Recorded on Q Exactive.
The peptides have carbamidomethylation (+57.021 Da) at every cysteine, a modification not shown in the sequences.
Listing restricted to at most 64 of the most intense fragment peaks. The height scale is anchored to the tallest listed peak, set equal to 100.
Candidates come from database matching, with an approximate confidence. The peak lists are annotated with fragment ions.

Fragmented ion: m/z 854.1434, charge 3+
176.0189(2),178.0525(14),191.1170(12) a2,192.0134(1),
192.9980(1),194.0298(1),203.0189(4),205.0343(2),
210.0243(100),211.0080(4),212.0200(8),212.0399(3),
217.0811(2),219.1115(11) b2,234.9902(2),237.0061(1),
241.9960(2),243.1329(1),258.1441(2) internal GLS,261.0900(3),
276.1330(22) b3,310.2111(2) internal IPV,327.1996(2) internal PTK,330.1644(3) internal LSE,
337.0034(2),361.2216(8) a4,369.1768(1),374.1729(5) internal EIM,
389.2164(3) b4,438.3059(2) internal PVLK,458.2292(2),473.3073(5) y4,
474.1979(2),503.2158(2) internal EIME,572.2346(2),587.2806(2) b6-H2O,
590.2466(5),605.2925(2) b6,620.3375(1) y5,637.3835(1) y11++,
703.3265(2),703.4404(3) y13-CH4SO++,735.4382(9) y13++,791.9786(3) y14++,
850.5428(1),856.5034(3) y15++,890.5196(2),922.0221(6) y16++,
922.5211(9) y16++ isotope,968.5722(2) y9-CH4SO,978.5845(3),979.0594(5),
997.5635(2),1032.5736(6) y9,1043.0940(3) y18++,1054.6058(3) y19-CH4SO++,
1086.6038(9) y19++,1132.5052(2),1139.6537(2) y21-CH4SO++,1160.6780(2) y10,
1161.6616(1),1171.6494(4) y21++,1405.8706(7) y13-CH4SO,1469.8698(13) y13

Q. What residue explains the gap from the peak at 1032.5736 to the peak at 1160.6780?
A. The interval measures 128.1044 and matches lysine (K), residue mass 128.0950.

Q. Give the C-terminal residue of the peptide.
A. Lysine [K].

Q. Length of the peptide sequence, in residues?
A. 23 residues in total.

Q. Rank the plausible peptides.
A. {"FAGLSEIMEIPVLKGEIIM[Oxidation]PTKK": 0.99}

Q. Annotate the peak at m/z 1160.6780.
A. What appears at m/z 1160.6780 is y10, namely the last 10 residues (KGEIIMPTKK), charge 1+.